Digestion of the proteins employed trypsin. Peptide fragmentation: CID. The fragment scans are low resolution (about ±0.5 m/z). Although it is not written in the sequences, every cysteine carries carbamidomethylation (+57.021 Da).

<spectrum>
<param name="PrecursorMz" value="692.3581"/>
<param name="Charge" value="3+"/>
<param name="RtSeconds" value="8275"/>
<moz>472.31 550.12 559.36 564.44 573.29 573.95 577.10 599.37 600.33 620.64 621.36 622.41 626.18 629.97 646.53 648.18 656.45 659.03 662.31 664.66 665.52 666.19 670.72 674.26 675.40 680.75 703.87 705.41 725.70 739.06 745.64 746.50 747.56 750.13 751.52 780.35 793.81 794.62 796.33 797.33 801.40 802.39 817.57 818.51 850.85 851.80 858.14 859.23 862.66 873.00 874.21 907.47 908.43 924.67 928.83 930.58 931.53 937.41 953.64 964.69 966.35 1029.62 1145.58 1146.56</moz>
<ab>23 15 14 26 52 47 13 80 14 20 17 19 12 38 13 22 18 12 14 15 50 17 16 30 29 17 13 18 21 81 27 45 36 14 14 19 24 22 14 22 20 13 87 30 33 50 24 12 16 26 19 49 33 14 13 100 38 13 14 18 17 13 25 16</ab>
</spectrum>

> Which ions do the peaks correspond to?
b10++ = 573.29, y5+ = 599.37, y5+ isotope = 600.33, b12++ = 665.52, b6+ = 705.41, b13++ = 739.06, y6+ = 746.50, y13++ = 750.13, b7-NH3+ = 801.40, b7-NH3+ isotope = 802.39, y7+ = 817.57, y8+ = 930.58, y8+ isotope = 931.53, y9+ = 1029.62, b10+ = 1145.58, b10+ isotope = 1146.56

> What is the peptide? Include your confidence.
* SDYPNQINNVLAFPGIFR(+10) [near certain]

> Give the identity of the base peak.
The peak at m/z 930.58 is the ion y8+, which here means the last 8 residues (LAFPGIFR), charge 1+.

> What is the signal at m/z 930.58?
m/z 930.58 is y8+: the last 8 residues (LAFPGIFR), charge 1+.

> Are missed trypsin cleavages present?
No, none.